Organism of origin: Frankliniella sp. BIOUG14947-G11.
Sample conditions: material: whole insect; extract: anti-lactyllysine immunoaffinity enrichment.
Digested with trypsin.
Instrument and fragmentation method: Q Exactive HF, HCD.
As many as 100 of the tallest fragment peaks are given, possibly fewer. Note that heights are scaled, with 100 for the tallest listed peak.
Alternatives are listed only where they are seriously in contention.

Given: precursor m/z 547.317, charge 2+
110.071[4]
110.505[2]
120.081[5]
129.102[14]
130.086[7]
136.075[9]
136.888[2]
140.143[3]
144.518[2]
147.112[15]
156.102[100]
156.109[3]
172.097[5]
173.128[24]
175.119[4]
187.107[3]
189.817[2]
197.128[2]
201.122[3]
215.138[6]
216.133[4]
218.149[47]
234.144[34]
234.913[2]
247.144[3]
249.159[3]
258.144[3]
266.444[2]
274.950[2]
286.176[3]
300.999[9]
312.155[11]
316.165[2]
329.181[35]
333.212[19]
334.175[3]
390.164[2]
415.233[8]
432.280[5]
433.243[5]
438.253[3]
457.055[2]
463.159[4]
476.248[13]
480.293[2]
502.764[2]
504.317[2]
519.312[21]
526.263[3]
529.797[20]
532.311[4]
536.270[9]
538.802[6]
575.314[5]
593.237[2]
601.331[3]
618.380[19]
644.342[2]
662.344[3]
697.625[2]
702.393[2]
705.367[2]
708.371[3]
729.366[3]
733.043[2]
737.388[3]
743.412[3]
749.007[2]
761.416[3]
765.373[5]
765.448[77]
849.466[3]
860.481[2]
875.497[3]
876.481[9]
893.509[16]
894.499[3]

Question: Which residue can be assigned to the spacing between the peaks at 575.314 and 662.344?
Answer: Gap: 87.030 | Match: serine (S) | Residue mass: 87.032

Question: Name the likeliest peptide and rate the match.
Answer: K(lac)QFVSVVSK
Reliability: fairly confident, 90%
Other contenders: nothing close

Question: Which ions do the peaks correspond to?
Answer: 147.112: y1, 234.144: y2, 333.212: y3, 432.280: y4, 519.312: y5, 618.380: y6, 765.448: y7, 893.509: y8, 329.181: b2, 476.248: b3, 575.314: b4, 662.344: b5, 761.416: b6, 860.481: b7, 129.102: y1-H2O, 130.086: y1-NH3, 216.133: y2-H2O, 875.497: y8-H2O, 876.481: y8-NH3, 438.253: y8-H2O(2+), 312.155: b2-NH3, 644.342: b5-H2O, 743.412: b6-H2O, 173.128: a1, 538.802: prec-NH3(2+), 187.107: int(VS), 247.144: int(FV), 286.176: int(VSV), 316.165: int(FVS-H2O), 334.175: int(FVS), 433.243: int(FVSV), 120.081: imm. F

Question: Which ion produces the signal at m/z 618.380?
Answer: m/z 618.380 is labelled y6, which refers to the last 6 residues (VSVVSK), charge 1+.